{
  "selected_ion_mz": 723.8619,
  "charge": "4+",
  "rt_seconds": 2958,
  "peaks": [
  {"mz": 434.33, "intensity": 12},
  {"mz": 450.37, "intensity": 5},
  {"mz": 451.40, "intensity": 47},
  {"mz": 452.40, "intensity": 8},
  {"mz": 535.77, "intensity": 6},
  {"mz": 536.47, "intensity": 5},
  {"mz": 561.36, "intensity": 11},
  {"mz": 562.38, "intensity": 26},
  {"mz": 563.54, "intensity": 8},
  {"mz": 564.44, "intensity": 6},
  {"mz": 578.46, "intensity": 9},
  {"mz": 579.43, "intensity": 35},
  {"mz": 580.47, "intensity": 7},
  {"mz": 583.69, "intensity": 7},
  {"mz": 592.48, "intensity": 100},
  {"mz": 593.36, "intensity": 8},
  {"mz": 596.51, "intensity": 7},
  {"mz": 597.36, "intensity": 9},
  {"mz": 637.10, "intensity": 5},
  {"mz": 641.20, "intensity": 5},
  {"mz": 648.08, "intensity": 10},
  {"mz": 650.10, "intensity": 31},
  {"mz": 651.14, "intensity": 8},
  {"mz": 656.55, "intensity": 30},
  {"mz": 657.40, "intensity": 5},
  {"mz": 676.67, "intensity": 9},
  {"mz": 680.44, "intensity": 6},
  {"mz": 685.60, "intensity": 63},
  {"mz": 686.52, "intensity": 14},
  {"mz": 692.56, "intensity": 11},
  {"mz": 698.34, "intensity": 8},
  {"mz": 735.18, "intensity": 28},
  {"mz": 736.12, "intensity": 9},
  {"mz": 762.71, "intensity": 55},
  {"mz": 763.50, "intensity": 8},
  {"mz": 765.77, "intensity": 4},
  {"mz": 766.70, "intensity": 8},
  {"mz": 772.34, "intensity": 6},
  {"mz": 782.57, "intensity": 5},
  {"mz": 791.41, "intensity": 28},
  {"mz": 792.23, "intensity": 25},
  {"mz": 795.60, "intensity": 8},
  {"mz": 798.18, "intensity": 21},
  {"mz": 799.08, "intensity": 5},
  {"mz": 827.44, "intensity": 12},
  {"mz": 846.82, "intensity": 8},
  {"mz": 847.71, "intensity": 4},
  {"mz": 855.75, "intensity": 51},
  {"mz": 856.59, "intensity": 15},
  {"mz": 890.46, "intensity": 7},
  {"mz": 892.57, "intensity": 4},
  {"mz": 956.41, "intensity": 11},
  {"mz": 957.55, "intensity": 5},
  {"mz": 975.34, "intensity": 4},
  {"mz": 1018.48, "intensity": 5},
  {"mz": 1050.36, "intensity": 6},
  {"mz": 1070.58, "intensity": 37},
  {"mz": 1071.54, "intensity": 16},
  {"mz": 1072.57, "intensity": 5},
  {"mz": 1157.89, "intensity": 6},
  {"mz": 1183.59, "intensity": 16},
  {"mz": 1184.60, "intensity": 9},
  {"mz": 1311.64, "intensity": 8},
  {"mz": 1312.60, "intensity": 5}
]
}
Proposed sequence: (+304.21)-EYTEENIQLVADGC(+57.02)C(+57.02)NLQK(+304.21) [0.99]
Theoretical neutral mass: 2891.4255 Da | Error: -2.4 ppm | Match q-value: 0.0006 | From protein: Monofunctional C1-tetrahydrofolate synthase, mitochondrial (Mthfd1l, B2GUZ3) | Position in protein: 764-782 | Measured neutral mass: 2891.418 Da | Residues the ladder does not order: I7-Q8, D12-N16
Interpreted peaks:
434.33,b1
451.40,y1
452.40,y1 13C
561.36,y2-H2O
562.38,y2-NH3
563.54,y2-NH3 13C
579.43,y2
580.47,y2 13C
592.48,y7++ or b7++
597.36,b2
650.10,y8++
656.55,b8++
680.44,b3-H2O
685.60,y9++
692.56,y3
698.34,b3
735.18,y10++
762.71,b10++
782.57,y11-H2O++
791.41,y11++
798.18,b11++
827.44,b4
855.75,y12++ or b12++
956.41,b5
957.55,b5 13C
1070.58,b6
1071.54,b6 13C
1183.59,y7 or b7
1311.64,b8
1312.60,b8 13C

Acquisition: The sample derives from Rattus rattus. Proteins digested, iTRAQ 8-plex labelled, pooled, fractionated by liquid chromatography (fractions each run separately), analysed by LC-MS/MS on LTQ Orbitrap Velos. Recorded for this sample: material: INS-1E insulinoma cells; strain: INS-1E. The sample was digested using trypsin. Instrument = LTQ Orbitrap Velos; fragmentation = CID. Fragment m/z values are accurate only to about 0.5.